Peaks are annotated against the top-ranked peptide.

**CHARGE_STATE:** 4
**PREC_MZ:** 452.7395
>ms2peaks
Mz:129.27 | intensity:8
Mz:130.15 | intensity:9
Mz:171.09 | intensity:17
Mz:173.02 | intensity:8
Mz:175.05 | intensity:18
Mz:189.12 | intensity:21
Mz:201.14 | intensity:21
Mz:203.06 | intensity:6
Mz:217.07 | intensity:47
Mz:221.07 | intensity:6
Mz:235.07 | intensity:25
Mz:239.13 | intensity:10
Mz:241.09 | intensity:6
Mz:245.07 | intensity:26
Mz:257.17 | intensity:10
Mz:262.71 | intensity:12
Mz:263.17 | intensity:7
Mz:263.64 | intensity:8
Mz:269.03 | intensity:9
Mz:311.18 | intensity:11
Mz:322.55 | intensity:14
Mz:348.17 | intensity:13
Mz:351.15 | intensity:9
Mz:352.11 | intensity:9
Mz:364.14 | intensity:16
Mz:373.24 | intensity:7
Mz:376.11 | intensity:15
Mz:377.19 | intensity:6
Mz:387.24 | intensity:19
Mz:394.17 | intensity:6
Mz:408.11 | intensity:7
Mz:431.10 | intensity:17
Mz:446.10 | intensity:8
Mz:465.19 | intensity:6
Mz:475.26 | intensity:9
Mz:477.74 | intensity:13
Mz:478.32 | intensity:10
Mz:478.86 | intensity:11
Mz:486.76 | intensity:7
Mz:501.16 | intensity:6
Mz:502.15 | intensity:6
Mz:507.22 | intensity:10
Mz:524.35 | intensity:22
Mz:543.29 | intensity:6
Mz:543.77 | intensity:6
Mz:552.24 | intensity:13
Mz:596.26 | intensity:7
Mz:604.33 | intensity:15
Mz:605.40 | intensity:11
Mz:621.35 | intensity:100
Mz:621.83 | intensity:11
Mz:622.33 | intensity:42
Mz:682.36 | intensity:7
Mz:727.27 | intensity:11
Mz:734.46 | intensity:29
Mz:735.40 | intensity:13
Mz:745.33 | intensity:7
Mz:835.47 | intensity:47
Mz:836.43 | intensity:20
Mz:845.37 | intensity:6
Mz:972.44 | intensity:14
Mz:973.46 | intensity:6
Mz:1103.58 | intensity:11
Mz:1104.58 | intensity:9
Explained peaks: y1 175.05 | a2 189.12 | b2 217.07 | y2-NH3 257.17 | y4²⁺ 262.71 | y5²⁺ 311.18 | y3 387.24 | y8²⁺ 486.76 | y4 524.35 | y9-H2O²⁺ 543.29 | y9²⁺ 552.24 | y5-NH3 604.33 | y5 621.35 | y11-H2O²⁺ 682.36 | y6 734.46 | y6 M+1 735.40 | y7 835.47 | y8 972.44 | y9 1103.58 | y9 M+1 1104.58
Shortlist:
1. TDIPFMMHTIPHLVR, high
Elemental formula: C82H130N22O20S2; Precursor error: +0.9 ppm; From protein: Glycosyl transferase, family 2 (Tery_2525, Q111U4); Position in protein: 15-29; Residues the ladder does not order: T1-D2, I3-M6, L13-V14

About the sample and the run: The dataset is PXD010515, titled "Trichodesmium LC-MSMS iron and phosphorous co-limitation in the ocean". Biological source: Trichodesmium erythraeum IMS101. Conditions of this sample: strain: IMS101. Digestion of the proteins employed trypsin. Acquisition instrument: Orbitrap Fusion. Fragments were measured at unit resolution, so match them within 0.5 m/z.